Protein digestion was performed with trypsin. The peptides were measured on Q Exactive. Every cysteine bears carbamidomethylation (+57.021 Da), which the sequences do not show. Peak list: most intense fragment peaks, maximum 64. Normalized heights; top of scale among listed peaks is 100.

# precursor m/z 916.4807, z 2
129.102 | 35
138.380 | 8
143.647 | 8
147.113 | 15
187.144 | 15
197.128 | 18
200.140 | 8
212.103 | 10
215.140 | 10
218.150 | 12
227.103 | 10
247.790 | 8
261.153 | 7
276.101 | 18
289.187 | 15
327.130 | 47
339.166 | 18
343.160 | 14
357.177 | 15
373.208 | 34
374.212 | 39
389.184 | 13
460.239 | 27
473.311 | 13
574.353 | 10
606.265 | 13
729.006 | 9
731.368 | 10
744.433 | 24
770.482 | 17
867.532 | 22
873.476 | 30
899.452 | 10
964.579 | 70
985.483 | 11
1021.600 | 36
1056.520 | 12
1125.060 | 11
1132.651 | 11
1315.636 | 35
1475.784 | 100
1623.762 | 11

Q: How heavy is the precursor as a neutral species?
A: The expression (m/z − 1.00728) × 2 evaluates to 1830.947 Da.

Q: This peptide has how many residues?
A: Residue count: 19.

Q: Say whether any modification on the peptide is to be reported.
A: No, none to report.

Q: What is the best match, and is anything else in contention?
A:
* QLDPGGDQGPPPVTLAAAK (confidence 0.99)

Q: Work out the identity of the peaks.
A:
y1-H2O 129.102
y1 147.113
internal TL-CO 187.144
internal PV 197.128
y2-H2O 200.140
internal PGG 212.103
internal TL 215.140
y2 218.150
y3 289.187
internal DPGG 327.130
b3-H2O 339.166
b3 357.177
y5 473.311
y6 574.353
y8 770.482
y9 867.532
y10 964.579
y11 1021.600
y12-NH3 1132.651
y16 1475.784

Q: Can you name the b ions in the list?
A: b3.